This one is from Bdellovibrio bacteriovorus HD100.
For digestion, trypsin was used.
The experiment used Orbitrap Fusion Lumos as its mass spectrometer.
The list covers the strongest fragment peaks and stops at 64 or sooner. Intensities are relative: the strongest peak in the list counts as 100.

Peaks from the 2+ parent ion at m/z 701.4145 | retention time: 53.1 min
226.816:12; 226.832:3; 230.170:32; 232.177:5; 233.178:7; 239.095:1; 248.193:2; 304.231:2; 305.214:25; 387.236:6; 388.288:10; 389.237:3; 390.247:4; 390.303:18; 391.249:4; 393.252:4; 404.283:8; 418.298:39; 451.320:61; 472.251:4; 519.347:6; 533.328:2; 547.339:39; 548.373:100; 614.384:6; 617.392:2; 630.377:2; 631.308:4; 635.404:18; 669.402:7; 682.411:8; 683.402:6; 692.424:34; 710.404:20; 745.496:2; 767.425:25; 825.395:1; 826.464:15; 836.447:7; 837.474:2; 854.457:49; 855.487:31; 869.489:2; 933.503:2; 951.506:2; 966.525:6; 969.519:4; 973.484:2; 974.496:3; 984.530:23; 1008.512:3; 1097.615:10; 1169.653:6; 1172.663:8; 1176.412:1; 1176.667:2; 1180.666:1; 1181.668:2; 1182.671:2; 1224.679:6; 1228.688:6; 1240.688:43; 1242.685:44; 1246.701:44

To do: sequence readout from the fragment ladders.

Given a precursor m/z of 701.4145 and a charge of 2+, the neutral mass equals 1400.814 Da.

y-ion series, C-terminus onward, starting at 19.018 (water plus a proton):
y1 451.320: +432.302 = K(+304.21)
y2 548.373: +97.053 = P
y3 635.404: +87.031 = S
y4 692.424: +57.020 = G
y5 855.487: +163.063 = Y
y6 984.530: +129.043 = E
The whole peptide (MH+) lies 417.29 above the last y ion, matching L/I with the terminal +304.21

b ladder, starting at 1.007 for a proton, read from the N-terminus:
b1 418.298: +417.291 = L/I with the terminal +304.21
b2 547.339: +129.041 = E
b3 710.404: +163.065 = Y
b4 767.425: +57.021 = G
b5 854.457: +87.032 = S
b6 951.506: +97.049 = P
Delta mass, final b ion to full peptide (MH+ minus water): 432.31 = K(+304.21)

The matching sequence is [+304.2071]-LEYGSPK[+304.2071], which has a calculated mass of 1400.816 Da. Telling L from I takes more than these masses.

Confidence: very high, 99%
Explained peaks: 305.214 tag ion | 390.303 a1 | 418.298 b1 | 451.320 y1 | 519.347 a2 | 547.339 b2 | 548.373 y2 | 617.392 y3-H2O | 635.404 y3 | 682.411 a3 | 692.424 y4 | 710.404 b3 | 767.425 b4 | 826.464 a5 | 836.447 b5-H2O | 837.474 y5-H2O | 854.457 b5 | 855.487 y5 | 933.503 b6-H2O | 951.506 b6 | 966.525 y6-H2O | 984.530 y6